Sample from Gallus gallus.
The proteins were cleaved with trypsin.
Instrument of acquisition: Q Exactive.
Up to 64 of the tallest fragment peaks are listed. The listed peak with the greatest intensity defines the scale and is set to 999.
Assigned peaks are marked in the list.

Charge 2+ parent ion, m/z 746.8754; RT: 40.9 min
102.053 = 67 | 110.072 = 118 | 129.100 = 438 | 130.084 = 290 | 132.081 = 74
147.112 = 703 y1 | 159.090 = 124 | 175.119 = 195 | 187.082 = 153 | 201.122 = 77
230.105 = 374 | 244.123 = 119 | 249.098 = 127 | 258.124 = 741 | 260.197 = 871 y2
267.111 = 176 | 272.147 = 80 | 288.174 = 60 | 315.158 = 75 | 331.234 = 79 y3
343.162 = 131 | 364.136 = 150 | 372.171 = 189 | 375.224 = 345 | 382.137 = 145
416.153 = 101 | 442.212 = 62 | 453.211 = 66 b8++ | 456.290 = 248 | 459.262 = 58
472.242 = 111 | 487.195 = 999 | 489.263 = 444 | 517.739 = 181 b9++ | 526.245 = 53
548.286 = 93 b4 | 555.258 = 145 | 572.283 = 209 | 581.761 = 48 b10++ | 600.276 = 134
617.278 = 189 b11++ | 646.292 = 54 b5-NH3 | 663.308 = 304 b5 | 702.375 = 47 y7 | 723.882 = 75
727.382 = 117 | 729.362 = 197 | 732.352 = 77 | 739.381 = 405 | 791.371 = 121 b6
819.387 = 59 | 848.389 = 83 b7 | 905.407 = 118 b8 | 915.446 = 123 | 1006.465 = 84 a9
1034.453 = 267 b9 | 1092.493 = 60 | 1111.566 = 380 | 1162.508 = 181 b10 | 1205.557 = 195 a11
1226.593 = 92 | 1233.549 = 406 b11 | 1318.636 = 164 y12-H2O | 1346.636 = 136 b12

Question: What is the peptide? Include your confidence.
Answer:
1. RDLYDQGGEQAIK (99%)

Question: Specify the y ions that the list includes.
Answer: y1, y2, y3 and y7.